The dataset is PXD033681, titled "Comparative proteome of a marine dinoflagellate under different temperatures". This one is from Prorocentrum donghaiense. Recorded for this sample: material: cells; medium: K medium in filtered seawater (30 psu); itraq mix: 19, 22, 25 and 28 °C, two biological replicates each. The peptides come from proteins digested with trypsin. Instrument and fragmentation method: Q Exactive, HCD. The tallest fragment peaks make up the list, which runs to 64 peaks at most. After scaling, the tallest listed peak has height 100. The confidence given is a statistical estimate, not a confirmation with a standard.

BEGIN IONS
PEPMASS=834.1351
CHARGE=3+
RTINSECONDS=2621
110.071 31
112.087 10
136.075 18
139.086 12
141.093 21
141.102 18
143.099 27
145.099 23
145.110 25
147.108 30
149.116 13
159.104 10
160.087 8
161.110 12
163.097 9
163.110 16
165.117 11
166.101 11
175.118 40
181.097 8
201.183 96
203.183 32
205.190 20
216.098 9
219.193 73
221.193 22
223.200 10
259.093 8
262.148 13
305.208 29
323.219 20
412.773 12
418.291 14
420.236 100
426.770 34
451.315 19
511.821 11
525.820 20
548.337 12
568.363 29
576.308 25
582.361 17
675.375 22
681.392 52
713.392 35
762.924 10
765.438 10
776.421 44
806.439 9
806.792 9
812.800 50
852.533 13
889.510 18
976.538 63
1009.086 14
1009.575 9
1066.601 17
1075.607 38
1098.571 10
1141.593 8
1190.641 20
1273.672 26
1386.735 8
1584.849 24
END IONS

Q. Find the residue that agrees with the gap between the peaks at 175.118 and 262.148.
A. The spacing comes out at 87.030. That corresponds to serine (S), residue mass 87.032.

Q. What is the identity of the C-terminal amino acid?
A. Arginine, R.

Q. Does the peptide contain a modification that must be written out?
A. Yes. To be listed: an iTRAQ 8-plex tag on the N-terminus, an iTRAQ 8-plex tag on K2 and oxidation on M6.

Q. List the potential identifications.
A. [+304.2054]-DK[+304.2054]PTIM[+15.9949]DVSLTVSQVSR [very strong]

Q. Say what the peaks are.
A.
y1	175.12
y2	262.15
y5	576.31
y6	675.38
y7	776.42
y8	889.51
y9	976.54
y10	1075.61
y11	1190.64
b1	420.24
b2	852.53
b2 2+	426.77
b4 2+	525.82
b5 2+	582.36
b7 2+	713.39
b8 2+	762.92
b9 2+	806.44
y12-CH4SO	1273.67
y15-CH4SO	1584.85
prec-CH4SO 3+	812.80
R-NH3 immonium	112.09
whole tag	305.21

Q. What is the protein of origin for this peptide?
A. ABC transporter domain-containing protein (PCOR1329_LOCUS10674, A0ABN9QCB9, Prorocentrum cordatum), residues 933 to 949 (shared; other genes: 3).

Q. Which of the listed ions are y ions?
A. y1, y2, y5, y6, y7, y8, y9, y10 and y11.